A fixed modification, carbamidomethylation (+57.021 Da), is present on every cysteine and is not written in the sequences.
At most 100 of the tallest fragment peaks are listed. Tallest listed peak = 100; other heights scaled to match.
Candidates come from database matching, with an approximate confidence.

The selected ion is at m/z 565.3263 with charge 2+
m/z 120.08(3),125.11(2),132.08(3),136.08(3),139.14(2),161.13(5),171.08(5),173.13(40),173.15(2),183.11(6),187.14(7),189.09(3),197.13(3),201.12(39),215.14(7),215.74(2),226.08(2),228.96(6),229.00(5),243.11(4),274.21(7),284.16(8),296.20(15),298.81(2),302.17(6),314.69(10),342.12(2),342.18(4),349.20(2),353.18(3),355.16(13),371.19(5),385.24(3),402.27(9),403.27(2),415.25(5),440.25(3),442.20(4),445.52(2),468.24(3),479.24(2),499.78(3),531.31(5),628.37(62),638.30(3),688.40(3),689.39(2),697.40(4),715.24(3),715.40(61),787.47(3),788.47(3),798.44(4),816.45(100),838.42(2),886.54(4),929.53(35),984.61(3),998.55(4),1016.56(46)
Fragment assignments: no ion series assigned
Best match: none found
Precursor neutral mass: 1128.638 Da

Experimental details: Sample conditions: organism: Metallosphaera javensis; material: whole cells; treatment: none (host monoculture). Protease: trypsin. Spectra were recorded on Orbitrap Exploris 480 using HCD fragmentation.